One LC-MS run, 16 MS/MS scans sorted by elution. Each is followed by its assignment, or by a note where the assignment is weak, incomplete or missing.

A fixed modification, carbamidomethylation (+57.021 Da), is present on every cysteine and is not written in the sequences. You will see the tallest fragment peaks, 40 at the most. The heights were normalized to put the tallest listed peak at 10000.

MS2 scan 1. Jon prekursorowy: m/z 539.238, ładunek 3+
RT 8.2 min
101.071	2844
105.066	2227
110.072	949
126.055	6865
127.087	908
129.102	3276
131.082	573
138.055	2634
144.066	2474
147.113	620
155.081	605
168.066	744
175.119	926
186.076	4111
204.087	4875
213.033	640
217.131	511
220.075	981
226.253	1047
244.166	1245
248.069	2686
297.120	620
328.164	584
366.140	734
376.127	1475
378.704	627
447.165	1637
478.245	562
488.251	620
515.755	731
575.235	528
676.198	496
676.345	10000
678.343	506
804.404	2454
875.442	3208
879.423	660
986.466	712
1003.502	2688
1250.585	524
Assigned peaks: nothing assigned
Top candidate: none found
Observed mass: 1614.692 Da

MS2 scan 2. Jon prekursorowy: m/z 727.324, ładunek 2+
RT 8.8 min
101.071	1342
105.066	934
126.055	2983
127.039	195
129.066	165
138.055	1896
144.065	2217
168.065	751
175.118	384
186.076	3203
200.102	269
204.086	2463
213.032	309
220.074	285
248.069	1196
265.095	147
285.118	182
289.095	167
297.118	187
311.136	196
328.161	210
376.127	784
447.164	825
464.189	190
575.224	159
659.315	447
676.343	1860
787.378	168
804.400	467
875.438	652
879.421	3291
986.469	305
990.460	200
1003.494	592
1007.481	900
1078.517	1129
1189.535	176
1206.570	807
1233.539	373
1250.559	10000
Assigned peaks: y1 +R = 175.12, y6 = 676.34, y7 +Q = 804.40, y8 +A = 875.44, y9 +Q = 1003.49, b2 +SC = 248.07, b3 +Q = 376.13, b4 +A = 447.16, b5 +Q = 575.22, y6-17 = 659.32, y7-17 = 787.38, y9-17 = 986.47, a2 = 220.07, oxonium HexNAc fragment = 138.06, oxonium HexNAc fragment = 144.07, oxonium HexNAc-2H2O = 168.07, oxonium HexNAc-H2O = 186.08, oxonium HexNAc = 204.09, Y0 = 1250.56, int QA = 200.10, int CQ = 289.10, int QAQ = 328.16, immonium Q = 101.07
Top candidate: SCQAQPTTMAR with O-linked sugar of composition HexNAc1 (+203.079 Da); the site is not settled
Confidence: 90%
Observed mass: 1452.633 Da

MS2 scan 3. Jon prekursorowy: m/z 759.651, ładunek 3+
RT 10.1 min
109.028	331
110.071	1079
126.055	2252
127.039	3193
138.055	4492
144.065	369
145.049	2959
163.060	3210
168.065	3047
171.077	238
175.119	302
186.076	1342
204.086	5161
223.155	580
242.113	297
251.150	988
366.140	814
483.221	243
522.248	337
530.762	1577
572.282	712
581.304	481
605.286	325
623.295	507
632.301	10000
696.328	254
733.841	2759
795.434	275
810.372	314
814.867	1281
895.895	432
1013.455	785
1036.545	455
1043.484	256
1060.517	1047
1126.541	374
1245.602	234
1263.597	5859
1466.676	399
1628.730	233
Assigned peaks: y1 +R = 175.12, y5 = 581.30, y6 +D = 696.33, y7 +N = 810.37, b2 +HL = 251.15, a2 = 223.16, oxonium HexNAc fragment = 138.06, oxonium HexNAc fragment = 144.07, oxonium HexNAc-2H2O = 168.07, oxonium HexNAc-H2O = 186.08, oxonium HexNAc = 204.09, oxonium HexHexNAc = 366.14, Y0(2+) = 530.76, Y1(2+) = 632.30, Y2(2+) = 733.84, Y3(2+) = 814.87, Y4(2+) = 895.90, Y0 = 1060.52, Y1 = 1263.60, Y2 = 1466.68, Y3 = 1628.73, immonium H = 110.07
Top candidate: HLN(HexNAc2Hex5)DTFSAR
Confidence: 90%
Modifications: an N-glycan of composition HexNAc2Hex5 on N3
Explained intensity: 72%
Observed mass: 2275.931 Da

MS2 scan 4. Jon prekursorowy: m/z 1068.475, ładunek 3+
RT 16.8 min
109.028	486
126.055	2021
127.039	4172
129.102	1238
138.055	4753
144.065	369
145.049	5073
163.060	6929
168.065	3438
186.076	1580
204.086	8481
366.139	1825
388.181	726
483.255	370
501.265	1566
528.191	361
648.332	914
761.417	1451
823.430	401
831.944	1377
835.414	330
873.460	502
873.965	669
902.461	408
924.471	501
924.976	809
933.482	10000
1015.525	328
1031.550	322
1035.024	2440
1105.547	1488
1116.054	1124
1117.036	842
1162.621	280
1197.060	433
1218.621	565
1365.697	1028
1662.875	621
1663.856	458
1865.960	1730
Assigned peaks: y9 = 902.46, y11 +FI = 1162.62, b4 = 388.18, b5 +I = 501.27, b6 +F = 648.33, b7 +I = 761.42, b10 +GNV = 1031.55, y1-18 = 129.10, b5-18 = 483.26, oxonium HexNAc fragment = 138.06, oxonium HexNAc fragment = 144.07, oxonium HexNAc-2H2O = 168.07, oxonium HexNAc-H2O = 186.08, oxonium HexNAc = 204.09, oxonium HexHexNAc = 366.14, oxonium Hex2HexNAc = 528.19, Y0(2+) = 831.94, Y1(2+) = 933.48, Y2(2+) = 1035.02, Y3(2+) = 1116.05, Y0 = 1662.88, Y1 = 1865.96
Top candidate: SGDKIFIGNVN(HexNAc2Hex7)NSGLK
Confidence: 90%
Modifications: an N-glycan of composition HexNAc2Hex7 on N11
Explained intensity: 63%
Observed mass: 3202.403 Da

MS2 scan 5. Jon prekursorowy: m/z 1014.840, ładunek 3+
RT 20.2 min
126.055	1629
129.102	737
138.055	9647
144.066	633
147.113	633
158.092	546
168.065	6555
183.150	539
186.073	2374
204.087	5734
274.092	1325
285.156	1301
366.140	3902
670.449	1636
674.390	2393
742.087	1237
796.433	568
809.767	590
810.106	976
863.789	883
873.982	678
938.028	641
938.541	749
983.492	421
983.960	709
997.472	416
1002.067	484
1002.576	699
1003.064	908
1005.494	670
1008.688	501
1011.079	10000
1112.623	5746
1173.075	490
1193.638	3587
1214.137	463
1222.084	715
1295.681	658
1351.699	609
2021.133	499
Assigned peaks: nothing assigned
Top candidate: no reliable match
Observed mass: 3041.498 Da

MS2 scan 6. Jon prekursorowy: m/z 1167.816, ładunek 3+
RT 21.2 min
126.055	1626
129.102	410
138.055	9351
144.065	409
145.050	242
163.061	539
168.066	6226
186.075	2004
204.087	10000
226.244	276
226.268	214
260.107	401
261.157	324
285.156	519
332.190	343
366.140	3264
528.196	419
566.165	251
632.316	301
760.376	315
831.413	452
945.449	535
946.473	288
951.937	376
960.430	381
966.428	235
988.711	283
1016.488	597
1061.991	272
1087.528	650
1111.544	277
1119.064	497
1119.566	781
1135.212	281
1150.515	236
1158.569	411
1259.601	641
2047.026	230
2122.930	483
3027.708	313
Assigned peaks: y2 +NK = 261.16, y3 +A = 332.19, y5 +NW = 632.32, y6 +Q = 760.38, y7 +A = 831.41, y8 +N = 945.45, y9 +A = 1016.49, y10 +A = 1087.53, y11 +A = 1158.57, y12 +T = 1259.60, b2 +MQ = 260.11, y1-18 = 129.10, oxonium HexNAc fragment = 138.06, oxonium HexNAc fragment = 144.07, oxonium HexNAc-2H2O = 168.07, oxonium HexNAc-H2O = 186.08, oxonium HexNAc = 204.09, oxonium HexHexNAc = 366.14, oxonium Hex2HexNAc = 528.20, Y0(2+) = 960.43, Y1(2+) = 1061.99, Y1 = 2122.93
Top candidate: MQWN(HexNAc3Hex6)TTAAANAQNWANK
Confidence: 90%
Modifications: an N-glycan of composition HexNAc3Hex6 on N4
Explained intensity: 84%
Observed mass: 3500.426 Da

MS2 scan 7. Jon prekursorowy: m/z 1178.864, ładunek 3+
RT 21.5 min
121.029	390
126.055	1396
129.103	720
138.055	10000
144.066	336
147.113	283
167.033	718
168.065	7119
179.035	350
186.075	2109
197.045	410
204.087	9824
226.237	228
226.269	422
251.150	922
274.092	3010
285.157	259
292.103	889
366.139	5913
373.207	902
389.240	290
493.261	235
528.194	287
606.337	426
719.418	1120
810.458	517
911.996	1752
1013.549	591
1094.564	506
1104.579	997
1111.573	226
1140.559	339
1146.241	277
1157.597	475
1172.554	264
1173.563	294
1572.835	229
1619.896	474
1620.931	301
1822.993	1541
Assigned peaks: y1 +K = 147.11, y3 +LE = 389.24, b2 +LH = 251.15, b5 +NQL = 606.34, b6 +L = 719.42, y1-18 = 129.10, b9-18 = 1013.55, oxonium HexNAc fragment = 138.06, oxonium HexNAc fragment = 144.07, oxonium HexNAc-2H2O = 168.07, oxonium HexNAc-H2O = 186.08, oxonium HexNAc = 204.09, oxonium NeuAc-H2O = 274.09, oxonium NeuAc = 292.10, oxonium HexHexNAc = 366.14, oxonium Hex2HexNAc = 528.19, Y0(2+) = 810.46, Y1(2+) = 912.00, Y3(2+) = 1094.56, Y1 = 1822.99
Top candidate: LHNQLLPN(HexNAc4Hex5NeuAc1)TTVLEK at M+1
Confidence: 90%
Modifications: an N-glycan of composition HexNAc4Hex5NeuAc1 on N8
Explained intensity: 84%
Observed mass: 3533.570 Da (M+1 peak)

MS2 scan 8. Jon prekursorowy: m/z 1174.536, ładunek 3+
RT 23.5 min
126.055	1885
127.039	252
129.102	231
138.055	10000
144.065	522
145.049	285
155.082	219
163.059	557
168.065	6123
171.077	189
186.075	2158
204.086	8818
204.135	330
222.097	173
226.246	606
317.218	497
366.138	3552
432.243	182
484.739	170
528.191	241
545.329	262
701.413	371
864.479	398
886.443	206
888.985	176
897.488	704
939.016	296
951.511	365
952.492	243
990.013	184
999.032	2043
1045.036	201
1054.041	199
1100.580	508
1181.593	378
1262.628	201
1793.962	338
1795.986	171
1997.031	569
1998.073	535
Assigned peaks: y2 +GK = 204.14, y3 +I = 317.22, y4 +D = 432.24, y5 +L = 545.33, y7 +GV = 701.41, y8 +Y = 864.48, y1-18 = 129.10, oxonium HexNAc fragment = 138.06, oxonium HexNAc fragment = 144.07, oxonium HexNAc-2H2O = 168.07, oxonium HexNAc-H2O = 186.08, oxonium HexNAc = 204.09, oxonium HexHexNAc = 366.14, oxonium Hex2HexNAc = 528.19, Y0(2+) = 897.49, Y1(2+) = 999.03, Y2(2+) = 1100.58, Y3(2+) = 1181.59, Y4(2+) = 1262.63, Y0 = 1793.96, Y1 = 1997.03
Top candidate: IISKNCTLYGVLDIGK plus an N-glycan near 1728 Da; its composition is open
Confidence: 90%
Observed mass: 3520.586 Da

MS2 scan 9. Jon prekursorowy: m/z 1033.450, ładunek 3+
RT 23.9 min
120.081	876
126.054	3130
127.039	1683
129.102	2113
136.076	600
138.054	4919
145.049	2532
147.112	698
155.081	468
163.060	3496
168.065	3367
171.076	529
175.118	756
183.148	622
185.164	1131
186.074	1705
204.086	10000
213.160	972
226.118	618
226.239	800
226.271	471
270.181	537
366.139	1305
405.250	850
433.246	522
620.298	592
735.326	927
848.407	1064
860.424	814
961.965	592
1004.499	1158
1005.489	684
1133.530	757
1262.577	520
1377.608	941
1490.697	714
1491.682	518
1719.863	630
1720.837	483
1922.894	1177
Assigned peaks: y1 +R = 175.12, b2 +IV = 213.16, b3 +G = 270.18, b4 +Y = 433.25, y13-17 = 1490.70, a2 = 185.16, a4 = 405.25, oxonium HexNAc fragment = 138.05, oxonium HexNAc-2H2O = 168.07, oxonium HexNAc-H2O = 186.07, oxonium HexNAc = 204.09, oxonium HexHexNAc = 366.14, Y0(2+) = 860.42, Y1(2+) = 961.97, Y0 = 1719.86, immonium Y = 136.08
Top candidate: IVGYLDEEGVLDQN(HexNAc2Hex6)R
Confidence: 90%
Modifications: an N-glycan of composition HexNAc2Hex6 on N14
Explained intensity: 52%
Observed mass: 3097.328 Da

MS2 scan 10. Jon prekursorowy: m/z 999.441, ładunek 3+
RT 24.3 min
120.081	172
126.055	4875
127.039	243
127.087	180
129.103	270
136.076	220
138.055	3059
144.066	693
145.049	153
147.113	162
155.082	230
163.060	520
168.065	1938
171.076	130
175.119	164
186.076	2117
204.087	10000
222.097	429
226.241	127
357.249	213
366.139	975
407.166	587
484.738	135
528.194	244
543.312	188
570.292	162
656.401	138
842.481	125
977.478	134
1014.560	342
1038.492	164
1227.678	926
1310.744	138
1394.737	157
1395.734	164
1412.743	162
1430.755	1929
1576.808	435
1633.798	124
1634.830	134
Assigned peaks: y1 +K = 147.11, y3 +PL = 357.25, y5 +GE = 543.31, y6 +L = 656.40, y7 +W = 842.48, y9 +TA = 1014.56, y1-18 = 129.10, oxonium HexNAc fragment = 138.06, oxonium HexNAc fragment = 144.07, oxonium HexNAc-2H2O = 168.07, oxonium HexNAc-H2O = 186.08, oxonium HexNAc = 204.09, oxonium HexHexNAc = 366.14, oxonium Hex2HexNAc = 528.19, Y0 = 1227.68, Y1 = 1430.76, Y1+Fuc = 1576.81
Top candidate: N(HexNAc4Hex5Fuc1)VTAWLGEPLK
Confidence: 90%
Modifications: an N-glycan of composition HexNAc4Hex5Fuc1 on N1
Explained intensity: 71%
Observed mass: 2995.301 Da

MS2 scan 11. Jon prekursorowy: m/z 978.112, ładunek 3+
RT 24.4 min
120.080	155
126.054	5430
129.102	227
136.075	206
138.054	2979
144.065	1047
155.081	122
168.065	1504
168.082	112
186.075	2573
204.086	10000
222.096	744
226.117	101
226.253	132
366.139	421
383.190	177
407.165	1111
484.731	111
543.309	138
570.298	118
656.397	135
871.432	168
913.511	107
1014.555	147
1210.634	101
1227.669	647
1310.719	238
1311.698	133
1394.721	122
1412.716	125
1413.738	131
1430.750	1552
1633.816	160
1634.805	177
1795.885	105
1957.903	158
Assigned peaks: y5 = 543.31, y6 +L = 656.40, y8 +AW = 913.51, y9 +T = 1014.56, b8 = 871.43, y1-18 = 129.10, oxonium HexNAc fragment = 138.05, oxonium HexNAc fragment = 144.07, oxonium HexNAc-2H2O = 168.07, oxonium HexNAc-H2O = 186.08, oxonium HexNAc = 204.09, oxonium HexHexNAc = 366.14, Y0 = 1227.67, Y1 = 1430.75, Y2 = 1633.82, Y3 = 1795.89, Y4 = 1957.90
Top candidate: N(HexNAc6Hex3)VTAWLGEPLK
Confidence: 90%
Modifications: an N-glycan of composition HexNAc6Hex3 on N1
Explained intensity: 70%
Observed mass: 2931.314 Da

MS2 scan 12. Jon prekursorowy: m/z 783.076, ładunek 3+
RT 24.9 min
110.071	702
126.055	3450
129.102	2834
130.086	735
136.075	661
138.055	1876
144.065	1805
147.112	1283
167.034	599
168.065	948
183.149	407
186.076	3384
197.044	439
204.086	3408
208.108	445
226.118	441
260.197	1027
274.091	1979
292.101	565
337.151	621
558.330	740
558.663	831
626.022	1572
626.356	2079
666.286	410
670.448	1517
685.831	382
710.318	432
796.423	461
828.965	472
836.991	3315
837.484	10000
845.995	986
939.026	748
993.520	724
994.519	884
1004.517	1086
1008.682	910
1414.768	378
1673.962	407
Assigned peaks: nothing assigned
Top candidate: not identified
Observed mass: 2346.206 Da

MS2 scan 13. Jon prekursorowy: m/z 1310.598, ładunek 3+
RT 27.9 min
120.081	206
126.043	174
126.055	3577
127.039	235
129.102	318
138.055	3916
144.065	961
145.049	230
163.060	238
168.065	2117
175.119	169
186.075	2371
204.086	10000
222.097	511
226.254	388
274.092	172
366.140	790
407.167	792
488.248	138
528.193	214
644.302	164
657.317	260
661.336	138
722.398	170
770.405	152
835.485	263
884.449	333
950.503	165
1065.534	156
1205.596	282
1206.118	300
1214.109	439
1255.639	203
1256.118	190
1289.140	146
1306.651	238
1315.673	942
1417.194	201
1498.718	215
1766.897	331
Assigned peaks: nothing assigned
Top candidate: no peptide assigned
Observed mass: 3928.772 Da

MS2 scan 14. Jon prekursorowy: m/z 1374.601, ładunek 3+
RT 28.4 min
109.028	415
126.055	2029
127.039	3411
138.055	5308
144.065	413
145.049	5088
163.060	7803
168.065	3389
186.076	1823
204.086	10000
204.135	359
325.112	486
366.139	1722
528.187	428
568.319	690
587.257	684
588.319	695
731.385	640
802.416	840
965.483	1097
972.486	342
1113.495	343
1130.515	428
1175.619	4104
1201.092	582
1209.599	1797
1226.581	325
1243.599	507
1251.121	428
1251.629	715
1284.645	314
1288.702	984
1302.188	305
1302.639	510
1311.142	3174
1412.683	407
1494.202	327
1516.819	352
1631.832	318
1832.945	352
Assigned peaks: y2 +GK = 204.14, y6 = 568.32, y7 +Y = 731.39, y8 +A = 802.42, y9 +Y = 965.48, y11 +PI = 1175.62, y11(2+) = 588.32, y12 +L = 1288.70, y14 +DI = 1516.82, y15 +D = 1631.83, b5 = 587.26, b10 = 1130.52, b11 +L = 1243.60, b10-17 = 1113.50, b11-17 = 1226.58, oxonium HexNAc fragment = 138.06, oxonium HexNAc fragment = 144.07, oxonium HexNAc-2H2O = 168.07, oxonium HexNAc-H2O = 186.08, oxonium HexNAc = 204.09, oxonium HexHexNAc = 366.14, oxonium Hex2HexNAc = 528.19, Y0(2+) = 1209.60, Y1(2+) = 1311.14, Y2(2+) = 1412.68
Top candidate: LCQN(HexNAc2Hex8)ASLDDILPIYAYGHAVGK at M+1
Confidence: 90%
Modifications: an N-glycan of composition HexNAc2Hex8 on N4
Explained intensity: 64%
Observed mass: 4120.781 Da (M+1 peak)

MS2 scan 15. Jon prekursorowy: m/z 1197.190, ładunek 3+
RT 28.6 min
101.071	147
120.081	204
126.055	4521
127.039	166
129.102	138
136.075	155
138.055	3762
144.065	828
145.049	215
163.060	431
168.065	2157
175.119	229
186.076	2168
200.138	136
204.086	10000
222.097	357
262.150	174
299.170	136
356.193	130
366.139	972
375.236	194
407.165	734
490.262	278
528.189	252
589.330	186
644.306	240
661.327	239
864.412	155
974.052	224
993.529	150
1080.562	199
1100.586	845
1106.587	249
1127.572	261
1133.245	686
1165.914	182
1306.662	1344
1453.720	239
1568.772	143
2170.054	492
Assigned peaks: nothing assigned
Top candidate: unassigned
Observed mass: 3588.548 Da

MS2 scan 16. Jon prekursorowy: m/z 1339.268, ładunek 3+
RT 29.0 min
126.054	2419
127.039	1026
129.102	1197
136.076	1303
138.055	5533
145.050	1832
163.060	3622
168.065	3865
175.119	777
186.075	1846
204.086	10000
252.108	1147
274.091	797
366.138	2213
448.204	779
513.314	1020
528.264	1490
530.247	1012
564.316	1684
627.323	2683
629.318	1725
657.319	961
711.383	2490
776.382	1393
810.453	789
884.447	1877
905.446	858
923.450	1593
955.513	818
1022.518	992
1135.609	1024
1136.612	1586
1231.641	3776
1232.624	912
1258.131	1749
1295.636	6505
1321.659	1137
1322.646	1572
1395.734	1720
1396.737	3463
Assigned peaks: nothing assigned
Top candidate: unassigned
Observed mass: 4014.782 Da

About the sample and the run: The digestion used trypsin. Run on Orbitrap Exploris 480.